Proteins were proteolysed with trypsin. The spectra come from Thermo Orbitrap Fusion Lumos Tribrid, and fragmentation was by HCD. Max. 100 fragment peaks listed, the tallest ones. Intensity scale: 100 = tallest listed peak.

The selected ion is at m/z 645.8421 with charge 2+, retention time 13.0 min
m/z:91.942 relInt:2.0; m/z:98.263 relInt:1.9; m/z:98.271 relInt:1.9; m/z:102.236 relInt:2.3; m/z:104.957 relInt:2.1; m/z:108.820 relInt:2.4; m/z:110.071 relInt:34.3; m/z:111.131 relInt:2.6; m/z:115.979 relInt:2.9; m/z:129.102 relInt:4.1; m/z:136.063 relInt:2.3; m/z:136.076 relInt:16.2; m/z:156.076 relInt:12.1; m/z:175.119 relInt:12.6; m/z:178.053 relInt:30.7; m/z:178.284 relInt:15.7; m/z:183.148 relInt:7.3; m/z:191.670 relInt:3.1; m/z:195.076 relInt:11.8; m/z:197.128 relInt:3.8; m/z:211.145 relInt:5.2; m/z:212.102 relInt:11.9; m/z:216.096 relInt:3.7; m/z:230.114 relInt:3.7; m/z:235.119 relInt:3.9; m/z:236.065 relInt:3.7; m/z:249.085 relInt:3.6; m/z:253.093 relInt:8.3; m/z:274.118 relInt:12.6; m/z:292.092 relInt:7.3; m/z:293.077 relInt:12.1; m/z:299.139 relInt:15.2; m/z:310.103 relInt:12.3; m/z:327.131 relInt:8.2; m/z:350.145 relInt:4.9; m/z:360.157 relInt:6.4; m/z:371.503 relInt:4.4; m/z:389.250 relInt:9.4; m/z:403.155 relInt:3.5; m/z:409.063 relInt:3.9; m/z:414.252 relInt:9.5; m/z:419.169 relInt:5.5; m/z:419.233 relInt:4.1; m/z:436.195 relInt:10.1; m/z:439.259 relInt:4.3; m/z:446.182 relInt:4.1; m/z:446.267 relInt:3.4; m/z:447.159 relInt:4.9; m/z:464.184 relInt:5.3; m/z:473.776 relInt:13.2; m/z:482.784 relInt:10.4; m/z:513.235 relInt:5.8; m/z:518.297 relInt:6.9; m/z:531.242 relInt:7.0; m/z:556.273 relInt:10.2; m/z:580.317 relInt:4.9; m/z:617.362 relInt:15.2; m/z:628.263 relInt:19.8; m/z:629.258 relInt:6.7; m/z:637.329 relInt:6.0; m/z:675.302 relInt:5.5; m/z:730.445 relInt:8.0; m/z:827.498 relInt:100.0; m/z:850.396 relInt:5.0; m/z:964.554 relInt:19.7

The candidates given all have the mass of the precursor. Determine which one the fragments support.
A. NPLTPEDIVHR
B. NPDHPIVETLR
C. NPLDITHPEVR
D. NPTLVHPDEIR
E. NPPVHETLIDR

Option: B; peptide: NPDHPIVETLR. Matched b and y ions per candidate: 2 for A, 12 for B, 3 for C, 2 for D and 3 for E.

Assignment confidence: 99%
Assignments:
  110.071 imm. H
  175.119 y1
  183.148 PI-CO internal
  195.076 b2-NH3
  211.145 PI internal
  212.102 b2
  235.119 HP internal
  253.093 DH internal
  299.139 a3
  310.103 b3-NH3
  327.131 b3
  350.145 PDH internal
  389.250 y3
  414.252 y7(2+)
  436.195 a4
  446.182 b4-H2O
  447.159 b4-NH3
  464.184 b4
  473.776 y8-H2O(2+)
  482.784 y8(2+)
  518.297 y4
  580.317 y10-NH3(2+)
  617.362 y5
  637.329 prec-NH3(2+)
  730.445 y6
  827.498 y7
  964.554 y8